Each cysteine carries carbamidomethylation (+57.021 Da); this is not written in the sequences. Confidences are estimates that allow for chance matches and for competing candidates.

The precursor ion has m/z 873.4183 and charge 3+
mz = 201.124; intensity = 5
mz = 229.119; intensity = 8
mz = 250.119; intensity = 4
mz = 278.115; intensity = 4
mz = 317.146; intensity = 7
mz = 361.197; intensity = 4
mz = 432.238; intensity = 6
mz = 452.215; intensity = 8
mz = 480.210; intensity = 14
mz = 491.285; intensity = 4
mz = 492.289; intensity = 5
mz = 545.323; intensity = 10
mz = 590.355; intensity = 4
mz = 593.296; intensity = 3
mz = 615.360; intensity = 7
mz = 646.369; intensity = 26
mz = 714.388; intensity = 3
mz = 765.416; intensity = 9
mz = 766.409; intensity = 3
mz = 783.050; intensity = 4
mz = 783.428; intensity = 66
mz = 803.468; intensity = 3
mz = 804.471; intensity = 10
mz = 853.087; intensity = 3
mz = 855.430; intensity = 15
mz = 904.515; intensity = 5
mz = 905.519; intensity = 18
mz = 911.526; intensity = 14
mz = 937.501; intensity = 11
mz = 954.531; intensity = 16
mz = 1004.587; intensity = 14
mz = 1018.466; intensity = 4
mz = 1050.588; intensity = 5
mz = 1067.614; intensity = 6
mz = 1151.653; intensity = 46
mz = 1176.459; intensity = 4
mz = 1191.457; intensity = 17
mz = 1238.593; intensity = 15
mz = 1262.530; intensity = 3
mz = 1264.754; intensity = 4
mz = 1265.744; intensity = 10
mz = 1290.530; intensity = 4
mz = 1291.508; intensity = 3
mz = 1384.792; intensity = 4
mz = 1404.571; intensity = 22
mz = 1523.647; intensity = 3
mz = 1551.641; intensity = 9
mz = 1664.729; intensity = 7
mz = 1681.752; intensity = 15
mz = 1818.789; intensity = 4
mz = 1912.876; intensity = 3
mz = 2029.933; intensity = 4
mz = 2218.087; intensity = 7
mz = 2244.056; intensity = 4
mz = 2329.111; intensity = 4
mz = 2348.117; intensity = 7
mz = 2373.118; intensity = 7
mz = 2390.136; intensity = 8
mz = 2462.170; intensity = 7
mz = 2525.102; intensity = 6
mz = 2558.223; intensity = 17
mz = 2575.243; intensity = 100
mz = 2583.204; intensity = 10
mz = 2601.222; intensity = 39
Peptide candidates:
1. LDEGCTERDDVNFLK[Carbamyl]HTLAWR, 90%
Molecular formula: C112H172N34O37S
Share of listed intensity explained: 36%
Backbone bonds with an ion: 11 of 20
Measured neutral mass: 2617.233 Da
Order not fixed by the main ion series: L1-D2, E3-D10, W20-R21
Annotated peaks: y6 at 783.428, y5 at 646.369, b12 at 1404.571, b10 at 1191.457, y7 at 954.531, y7-NH3 at 937.501, y4 at 545.323, y6-H2O at 765.416, b13 at 1551.641, b2 at 229.119, y19 at 2390.136, b14 at 1664.729, y19-NH3 at 2373.118, y3 at 432.238, y8 at 1067.614, a2 at 201.124, y8-NH3 at 1050.588, y2 at 361.197, y18-NH3 at 2244.056, b15-NH3 at 1818.789, b11 at 1290.530, a13 at 1523.647, y6-NH3 at 766.409, a11 at 1262.530

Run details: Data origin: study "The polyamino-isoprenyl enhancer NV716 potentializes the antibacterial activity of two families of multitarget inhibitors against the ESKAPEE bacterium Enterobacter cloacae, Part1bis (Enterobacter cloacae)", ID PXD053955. Material from Enterobacter cloacae was analysed. Sample conditions: strain: ATCC 23355; material: cell lysate; extract: streptavidin enrichment of click-labelled proteins. Proteolytic enzyme: trypsin. The experiment used Q Exactive Plus as its mass spectrometer. Multiply charged fragments may be listed at their singly charged m/z, since the data were charge-deconvoluted.